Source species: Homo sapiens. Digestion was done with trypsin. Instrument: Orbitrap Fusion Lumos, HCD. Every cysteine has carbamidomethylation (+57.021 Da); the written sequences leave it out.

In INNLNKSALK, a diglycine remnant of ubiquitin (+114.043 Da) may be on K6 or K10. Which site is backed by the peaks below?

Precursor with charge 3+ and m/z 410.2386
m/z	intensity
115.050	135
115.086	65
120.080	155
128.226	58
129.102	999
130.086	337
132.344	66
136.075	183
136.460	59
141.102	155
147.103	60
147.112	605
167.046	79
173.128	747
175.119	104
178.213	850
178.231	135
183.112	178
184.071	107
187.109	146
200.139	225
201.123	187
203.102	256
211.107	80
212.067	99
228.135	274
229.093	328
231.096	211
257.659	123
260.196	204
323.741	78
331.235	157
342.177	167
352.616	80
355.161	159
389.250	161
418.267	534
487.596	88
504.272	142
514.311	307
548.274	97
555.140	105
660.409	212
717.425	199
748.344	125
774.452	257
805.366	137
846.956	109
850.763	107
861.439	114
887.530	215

The modified residue is K6: INNLNK[GG]SALK. Looking at y1 at 147.112, y2 at 260.196 and y4 at 418.267, the match is with K6, not with K10.

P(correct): 99%
Fragment matches:
| m/z | ion |
|---|---|
| 129.102 | y1-H2O |
| 130.086 | y1-NH3 |
| 147.112 | y1 |
| 200.139 | a2 |
| 201.123 | y4-NH3²⁺ |
| 211.107 | b2-NH3 |
| 228.135 | b2 |
| 260.196 | y2 |
| 331.235 | y3 |
| 342.177 | b3 |
| 418.267 | y4 |
| 660.409 | y5 |
| 774.452 | y6 |
| 887.530 | y7 |